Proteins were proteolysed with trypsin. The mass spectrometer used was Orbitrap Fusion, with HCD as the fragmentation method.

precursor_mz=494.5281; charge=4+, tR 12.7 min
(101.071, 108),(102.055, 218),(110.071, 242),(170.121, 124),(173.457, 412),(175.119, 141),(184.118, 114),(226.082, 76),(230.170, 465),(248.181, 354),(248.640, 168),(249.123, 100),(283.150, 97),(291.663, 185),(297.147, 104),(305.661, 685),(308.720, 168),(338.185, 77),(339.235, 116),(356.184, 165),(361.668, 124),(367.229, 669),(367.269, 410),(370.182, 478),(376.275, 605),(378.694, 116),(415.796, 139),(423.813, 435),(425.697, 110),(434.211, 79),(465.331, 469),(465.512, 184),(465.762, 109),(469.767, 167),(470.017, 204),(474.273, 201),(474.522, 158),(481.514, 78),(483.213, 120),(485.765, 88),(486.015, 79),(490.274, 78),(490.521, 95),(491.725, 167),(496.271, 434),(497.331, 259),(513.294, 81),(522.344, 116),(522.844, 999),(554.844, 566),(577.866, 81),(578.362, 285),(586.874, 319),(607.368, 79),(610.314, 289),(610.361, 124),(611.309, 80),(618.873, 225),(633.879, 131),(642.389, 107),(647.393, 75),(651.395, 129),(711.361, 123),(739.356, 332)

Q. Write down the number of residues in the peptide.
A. The peptide is 10 residues long.

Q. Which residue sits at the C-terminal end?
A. Lysine, i.e. K.

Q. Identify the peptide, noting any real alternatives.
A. (+229.16)-HENEQDM(+15.99)LK(+229.16)K(+229.16)
Probability: 0.99

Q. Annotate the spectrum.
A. 522.844 [y5-CH4SO 2+] | 305.661 [b3 2+] | 367.229 [b1] | 376.275 [y1] | 554.844 [y5 2+] | 370.182 [b4 2+] | 465.331 [y4-CH4SO 2+] | 230.170 [cleaved tag] | 423.813 [y3 2+] | 496.271 [b2] | 367.269 [y2 2+] | 739.356 [b4] | 586.874 [y6-CH4SO 2+] | 610.314 [b3] | 497.331 [y4 2+] | 110.071 [H immonium] | 618.873 [y6 2+] | 102.055 [E immonium] | 248.640 [b2 2+] | 491.725 [b6 2+] | 610.361 [y6-NH3 2+] | 361.668 [b4-NH3 2+] | 711.361 [a4] | 483.213 [b6-NH3 2+] | 339.235 [a1] | 184.118 [b1 2+] | 425.697 [b5-NH3 2+] | 101.071 [Q immonium] | 297.147 [b3-NH3 2+] | 490.521 [precursor-NH3 4+ isotope] | 434.211 [b5 2+] | 490.274 [precursor-NH3 4+]